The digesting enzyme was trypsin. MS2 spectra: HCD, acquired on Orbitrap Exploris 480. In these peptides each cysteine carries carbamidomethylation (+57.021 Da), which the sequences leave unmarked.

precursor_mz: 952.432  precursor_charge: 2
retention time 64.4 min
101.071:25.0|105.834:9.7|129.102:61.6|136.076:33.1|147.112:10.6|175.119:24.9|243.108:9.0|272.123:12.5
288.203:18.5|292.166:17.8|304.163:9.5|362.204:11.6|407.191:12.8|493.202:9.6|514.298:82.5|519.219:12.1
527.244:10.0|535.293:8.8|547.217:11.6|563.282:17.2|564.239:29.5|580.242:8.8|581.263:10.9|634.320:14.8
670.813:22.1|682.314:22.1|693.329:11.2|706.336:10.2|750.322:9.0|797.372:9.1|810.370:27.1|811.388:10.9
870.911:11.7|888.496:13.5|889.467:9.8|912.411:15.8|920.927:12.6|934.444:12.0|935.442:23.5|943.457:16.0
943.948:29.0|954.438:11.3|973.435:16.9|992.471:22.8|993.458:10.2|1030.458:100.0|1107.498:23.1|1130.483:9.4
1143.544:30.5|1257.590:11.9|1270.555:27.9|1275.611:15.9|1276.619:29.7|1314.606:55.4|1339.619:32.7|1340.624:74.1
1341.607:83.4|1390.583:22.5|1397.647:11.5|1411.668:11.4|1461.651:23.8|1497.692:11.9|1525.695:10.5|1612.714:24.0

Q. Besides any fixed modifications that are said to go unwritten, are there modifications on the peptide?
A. The answer is no.

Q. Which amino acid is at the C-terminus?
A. Arginine, written R.

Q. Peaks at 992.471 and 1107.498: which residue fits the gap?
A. The two peaks differ by 115.027; this matches aspartate (D), residue mass 115.027.

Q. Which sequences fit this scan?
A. YKDGVAYDSFEDPELR - very likely

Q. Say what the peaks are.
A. 136.076 (Imm-Y), 175.119 (y(1)), 272.123 (int(DGV)), 288.203 (y(2)), 292.166 (b(2)), 407.191 (b(3)), 514.298 (y(4)), 563.282 (b(5)), 634.320 (b(6)), 797.372 (b(7)), 870.911 (y(15)²⁺), 912.411 (b(8)), 992.471 (y(8)), 1107.498 (y(9)), 1270.555 (y(10)), 1341.607 (y(11)), 1390.583 (b(12)), 1497.692 (y(13)), 1612.714 (y(14))

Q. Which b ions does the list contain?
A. b2, b3, b5, b6, b7, b8 and b12.

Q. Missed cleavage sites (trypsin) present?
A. The enzyme failed to cut after K2, giving a count of 1.

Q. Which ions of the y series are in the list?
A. y1, y2, y4, y8, y9, y10, y11, y13, y14 and y15.

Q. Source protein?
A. Lysine--tRNA ligase (lysS, Q8A5W4, Bacteroides thetaiotaomicron), residues 150 to 165; it is shared, with other genes numbering 2.